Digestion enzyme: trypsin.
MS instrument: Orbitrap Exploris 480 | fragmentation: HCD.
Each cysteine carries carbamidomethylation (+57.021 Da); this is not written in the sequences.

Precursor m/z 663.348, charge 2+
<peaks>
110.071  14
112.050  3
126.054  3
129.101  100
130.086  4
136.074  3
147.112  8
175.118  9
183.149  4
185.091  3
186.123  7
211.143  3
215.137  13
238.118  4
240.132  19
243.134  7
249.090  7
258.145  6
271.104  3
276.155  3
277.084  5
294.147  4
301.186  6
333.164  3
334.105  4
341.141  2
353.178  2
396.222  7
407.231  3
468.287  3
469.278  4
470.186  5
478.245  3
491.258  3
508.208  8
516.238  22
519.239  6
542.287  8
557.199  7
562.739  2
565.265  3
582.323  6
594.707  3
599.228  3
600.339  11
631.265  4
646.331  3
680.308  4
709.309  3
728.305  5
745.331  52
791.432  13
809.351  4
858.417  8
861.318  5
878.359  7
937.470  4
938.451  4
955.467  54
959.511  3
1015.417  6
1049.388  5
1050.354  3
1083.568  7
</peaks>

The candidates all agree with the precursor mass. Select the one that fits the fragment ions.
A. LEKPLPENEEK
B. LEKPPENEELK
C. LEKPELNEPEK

A, LEKPLPENEEK. How many b and y ions does each candidate match? 11 for A, 9 for B and 9 for C.

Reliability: very strong
Assignments:
ion	m/z
y1	147.112
y2	276.155
y4	519.239
y6	745.331
y7	858.417
y8	955.467
y8^2	478.245
y9	1083.568
y9^2	542.287
b2	243.134
b4	468.287
y1-H2O	129.101
y1-NH3	130.086
y2-H2O	258.145
y5-NH3	631.265
y6-NH3	728.305
y8-H2O	937.470
y8-NH3	938.451
a2	215.137
internal PENE	470.186
internal PENEE	599.228